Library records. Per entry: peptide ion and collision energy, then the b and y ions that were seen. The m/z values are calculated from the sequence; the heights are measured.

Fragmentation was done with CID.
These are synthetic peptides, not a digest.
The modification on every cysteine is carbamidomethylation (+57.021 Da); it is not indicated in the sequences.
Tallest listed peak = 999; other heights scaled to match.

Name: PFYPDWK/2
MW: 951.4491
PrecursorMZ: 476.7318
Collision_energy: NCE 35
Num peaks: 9
245.128 190 b2
333.192 999 y2
408.192 240 b3
448.219 20 y3
545.272 170 y4
620.271 959 b5
708.335 440 y5
806.351 20 b6
855.404 90 y6

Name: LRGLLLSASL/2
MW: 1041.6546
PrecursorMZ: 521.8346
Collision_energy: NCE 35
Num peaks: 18
219.134 519 y2
270.192 30 b2
277.195 20 b5^2+
290.171 100 y3
377.203 300 y4
412.771 310 b8^2+
440.298 90 b4
456.287 999 b9^2+
465.293 80 y9^2+
490.287 280 y5
553.382 220 b5
603.371 70 y6
666.466 749 b6
753.498 250 b7
773.477 30 y8
824.535 909 b8
911.567 270 b9
929.578 30 y9

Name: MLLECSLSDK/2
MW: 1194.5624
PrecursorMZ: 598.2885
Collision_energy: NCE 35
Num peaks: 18
245.132 310 b2
262.140 20 y2
349.172 120 y3
358.216 140 b3
462.256 60 y4
476.226 180 y8^2+
487.258 100 b4
532.768 80 y9^2+
549.288 110 y5
647.289 40 b5
709.319 300 y6
734.321 30 b6
838.361 519 y7
847.405 60 b7
934.437 60 b8
951.445 999 y8
1049.464 30 b9
1064.529 100 y9

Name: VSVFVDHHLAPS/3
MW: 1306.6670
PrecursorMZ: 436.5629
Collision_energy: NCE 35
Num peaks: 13
187.108 70 b2
203.103 320 y2
274.140 20 y3
392.703 30 b7^2+
461.233 20 b8^2+
511.756 60 y9^2+
517.775 150 b9^2+
553.293 999 b10^2+
561.291 340 y10^2+
601.819 30 b11^2+
604.807 230 y11^2+
661.342 10 y6
921.458 10 b8

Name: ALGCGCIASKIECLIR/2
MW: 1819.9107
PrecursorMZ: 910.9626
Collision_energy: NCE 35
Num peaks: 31
288.203 20 y2
401.287 30 y3
402.181 40 b4
459.202 20 b5
509.789 50 y8^2+
545.308 20 y9^2+
561.318 210 y4
601.850 20 y10^2+
619.233 70 b6
681.865 30 y11^2+
690.360 360 y5
710.376 150 y12^2+
732.317 90 b7
767.365 10 b14^2+
790.391 240 y13^2+
803.354 440 b8
818.902 999 y14^2+
875.444 160 y15^2+
890.386 70 b9
931.539 240 y7
1018.571 619 y8
1089.609 709 y9
1131.565 140 b11
1202.693 220 y10
1260.608 130 b12
1362.723 70 y11
1419.745 150 y12
1420.638 130 b13
1533.722 30 b14
1636.797 40 y14
1646.806 80 b15

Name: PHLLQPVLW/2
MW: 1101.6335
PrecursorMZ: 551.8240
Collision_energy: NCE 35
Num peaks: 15
205.097 340 y1
235.119 50 b2
318.181 430 y2
343.703 40 b6^2+
348.203 40 b3
393.237 190 b7^2+
449.779 410 b8^2+
461.287 100 b4
514.302 999 y4
589.346 919 b5
642.361 80 y5
686.398 20 b6
755.445 20 y6
785.467 599 b7
898.551 819 b8